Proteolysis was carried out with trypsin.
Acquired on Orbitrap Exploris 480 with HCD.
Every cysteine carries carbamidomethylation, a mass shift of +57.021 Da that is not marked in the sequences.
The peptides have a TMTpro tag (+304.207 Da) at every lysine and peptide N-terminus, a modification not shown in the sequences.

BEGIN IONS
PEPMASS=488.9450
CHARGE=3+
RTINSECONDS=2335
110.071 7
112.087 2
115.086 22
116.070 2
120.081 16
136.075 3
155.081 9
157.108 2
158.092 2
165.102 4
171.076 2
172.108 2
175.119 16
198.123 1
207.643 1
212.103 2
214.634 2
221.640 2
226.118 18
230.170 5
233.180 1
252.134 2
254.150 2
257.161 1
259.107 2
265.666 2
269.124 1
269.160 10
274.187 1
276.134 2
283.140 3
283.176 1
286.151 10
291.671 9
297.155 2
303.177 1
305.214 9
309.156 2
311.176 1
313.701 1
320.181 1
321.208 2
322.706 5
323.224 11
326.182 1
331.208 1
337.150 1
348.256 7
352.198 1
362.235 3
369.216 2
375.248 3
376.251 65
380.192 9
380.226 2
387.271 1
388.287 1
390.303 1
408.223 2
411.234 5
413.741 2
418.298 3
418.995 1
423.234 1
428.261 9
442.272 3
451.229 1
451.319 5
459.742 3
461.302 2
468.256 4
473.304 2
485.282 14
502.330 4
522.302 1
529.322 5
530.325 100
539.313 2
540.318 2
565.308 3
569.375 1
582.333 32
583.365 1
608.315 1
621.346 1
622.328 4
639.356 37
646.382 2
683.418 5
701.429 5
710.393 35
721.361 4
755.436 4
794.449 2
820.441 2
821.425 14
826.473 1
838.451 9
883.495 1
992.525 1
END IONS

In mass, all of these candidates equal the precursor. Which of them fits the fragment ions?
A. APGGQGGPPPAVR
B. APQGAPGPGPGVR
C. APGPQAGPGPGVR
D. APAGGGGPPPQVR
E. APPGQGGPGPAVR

Pick C, APGPQAGPGPGVR.

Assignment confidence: 99%
Assigned peaks:
112.087 R-NH3 immonium
155.081 internal PG
157.108 y1-H2O+
158.092 y1-NH3+
175.119 y1+
198.123 internal PQ-CO
212.103 internal GPG
214.634 y4++
226.118 internal PQ
252.134 internal PGP
254.150 internal PGV
257.161 y2-NH3+
274.187 y2+
283.140 internal GPQ
291.671 y6++
297.155 internal PQA
305.214 cleaved tag
309.156 internal GPGP
320.181 y7++
331.208 y3+
348.256 a1+
376.251 b1+
380.192 internal PGPQ
408.223 internal PGPGV
411.234 y4-NH3+
428.261 y4+
451.229 internal PGPQA
459.742 y10-NH3++
468.256 y10++
473.304 b2+
485.282 y5+
502.330 a3+
530.325 b3+
565.308 y6-NH3+
582.333 y6+
622.328 y7-NH3+
639.356 y7+
710.393 y8+
755.436 b5+
821.425 y9-NH3+
826.473 b6+
838.451 y9+
883.495 b7+
992.525 y11+